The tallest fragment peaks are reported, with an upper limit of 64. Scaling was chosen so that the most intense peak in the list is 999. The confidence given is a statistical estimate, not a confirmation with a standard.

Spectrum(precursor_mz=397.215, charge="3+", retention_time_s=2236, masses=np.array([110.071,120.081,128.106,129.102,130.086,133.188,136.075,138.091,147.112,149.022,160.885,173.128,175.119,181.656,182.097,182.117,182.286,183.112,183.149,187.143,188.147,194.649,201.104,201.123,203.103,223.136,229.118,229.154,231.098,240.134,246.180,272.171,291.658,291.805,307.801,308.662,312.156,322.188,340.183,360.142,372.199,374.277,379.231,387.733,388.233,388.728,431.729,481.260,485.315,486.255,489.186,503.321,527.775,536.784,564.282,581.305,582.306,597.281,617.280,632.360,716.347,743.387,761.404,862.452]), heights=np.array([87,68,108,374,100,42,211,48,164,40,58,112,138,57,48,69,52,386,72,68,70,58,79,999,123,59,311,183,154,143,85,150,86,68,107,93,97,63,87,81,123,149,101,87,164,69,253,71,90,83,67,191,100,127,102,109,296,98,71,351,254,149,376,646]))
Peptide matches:
1) VEVTEEEKVK (confidence 99%)
Mods: none; Theoretical neutral mass: 1188.6238 Da; Explained intensity: 53%; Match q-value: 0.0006; Stretches of unproven order: V1-E2
Fragment assignments: y1-H2O = 129.102, y1-NH3 = 130.086, y1 = 147.112, a2 = 201.123, internal TE-CO = 203.103, b2 = 229.118, y2-NH3 = 229.154, internal TE = 231.098, y2 = 246.180, internal TEE = 360.142, y6-H2O++ = 372.199, y3 = 374.277, y7++ = 431.729, y8++ = 481.260, internal EEKV = 486.255, y4 = 503.321, y9-H2O++ = 536.784, y5 = 632.360, y6-H2O = 743.387, y6 = 761.404, y7 = 862.452

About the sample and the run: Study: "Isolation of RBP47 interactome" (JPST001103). This one is from Arabidopsis thaliana. Recorded for this sample: material: leaf; extract: anti-GFP immunoprecipitate, on-bead tryptic digest. The digesting enzyme was trypsin. Spectra were acquired on LTQ Orbitrap.